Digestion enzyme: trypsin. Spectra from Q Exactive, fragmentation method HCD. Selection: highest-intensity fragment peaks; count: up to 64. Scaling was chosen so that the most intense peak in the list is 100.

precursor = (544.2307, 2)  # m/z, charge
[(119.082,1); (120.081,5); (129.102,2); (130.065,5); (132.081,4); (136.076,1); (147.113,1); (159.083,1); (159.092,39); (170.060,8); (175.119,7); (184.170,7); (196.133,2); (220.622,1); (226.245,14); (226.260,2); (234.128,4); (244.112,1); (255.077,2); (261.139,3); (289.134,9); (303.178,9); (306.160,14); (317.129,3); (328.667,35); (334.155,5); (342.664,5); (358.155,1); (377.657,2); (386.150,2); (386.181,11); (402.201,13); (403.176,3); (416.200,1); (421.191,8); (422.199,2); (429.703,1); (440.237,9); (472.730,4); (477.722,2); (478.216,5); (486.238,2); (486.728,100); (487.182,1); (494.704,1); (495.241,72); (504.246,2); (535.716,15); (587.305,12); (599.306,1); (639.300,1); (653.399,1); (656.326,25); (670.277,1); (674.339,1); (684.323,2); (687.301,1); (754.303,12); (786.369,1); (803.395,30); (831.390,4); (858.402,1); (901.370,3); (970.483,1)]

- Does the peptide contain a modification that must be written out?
  The answer is yes: phosphorylation on S3.

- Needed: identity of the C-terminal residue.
  Arginine, R.

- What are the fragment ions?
  immonium F at 120.081, immonium W at 159.092, y1 at 175.119, y2 at 303.178, a2 at 306.160, y5-H3PO4^2+ at 328.667, b2 at 334.155, y5^2+ at 377.657, y6-H3PO4^2+ at 402.201, b3-H3PO4 at 403.176, y3 at 440.237, p-H3PO4^2+ at 495.241, p-NH3^2+ at 535.716, y4 at 587.305, y5-H3PO4 at 656.326, b5-H3PO4 at 687.301, y5 at 754.303, y6-H3PO4 at 803.395, y6 at 901.370

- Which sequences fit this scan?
  WFS[+79.9663]FHQR
Confidence: very strong, 99%

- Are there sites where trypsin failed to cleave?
  Missed cleavages: none.